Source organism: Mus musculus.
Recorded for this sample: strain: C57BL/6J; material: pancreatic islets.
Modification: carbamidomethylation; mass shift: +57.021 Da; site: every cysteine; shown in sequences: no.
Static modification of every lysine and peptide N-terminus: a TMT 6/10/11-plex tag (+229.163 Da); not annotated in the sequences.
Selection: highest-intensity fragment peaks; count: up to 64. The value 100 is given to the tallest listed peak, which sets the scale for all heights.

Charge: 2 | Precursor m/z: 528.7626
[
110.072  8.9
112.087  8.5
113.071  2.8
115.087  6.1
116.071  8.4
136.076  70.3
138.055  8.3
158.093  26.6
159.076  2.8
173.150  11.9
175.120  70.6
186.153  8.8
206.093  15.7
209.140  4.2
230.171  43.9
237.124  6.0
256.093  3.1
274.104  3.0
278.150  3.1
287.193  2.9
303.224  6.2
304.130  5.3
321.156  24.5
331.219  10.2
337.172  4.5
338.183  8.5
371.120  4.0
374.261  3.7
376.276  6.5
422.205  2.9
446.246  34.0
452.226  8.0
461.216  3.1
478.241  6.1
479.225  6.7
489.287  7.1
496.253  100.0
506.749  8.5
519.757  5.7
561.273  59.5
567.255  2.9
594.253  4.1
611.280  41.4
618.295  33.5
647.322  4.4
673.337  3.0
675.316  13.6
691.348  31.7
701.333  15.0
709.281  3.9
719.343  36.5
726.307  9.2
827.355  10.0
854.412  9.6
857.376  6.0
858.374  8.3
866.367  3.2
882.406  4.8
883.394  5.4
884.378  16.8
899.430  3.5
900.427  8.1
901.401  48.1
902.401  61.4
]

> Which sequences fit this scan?
TDN[Deamidated]GTYR
Certainty: 99%

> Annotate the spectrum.
496.253 y4, 175.120 y1, 136.076 immonium Y, 561.273 b3, 230.171 cleaved tag, 611.280 y5, 719.343 b5, 446.246 b2, 618.295 b4, 691.348 a5, 158.093 y1-NH3, 321.156 y2-NH3, 701.333 b5-H2O, 331.219 b1, 854.412 a6, 726.307 y6, 338.183 y2, 112.087 immonium R-NH3, 479.225 y4-NH3, 303.224 a1, 478.241 y4-H2O, 519.757 precursor-H2O++, 882.406 b6, 594.253 y5-NH3, 709.281 y6-NH3, 256.093 int N[Deamidated]GT-H2O, 274.104 int N[Deamidated]GT, 422.205 y3-NH3, 159.076 int GT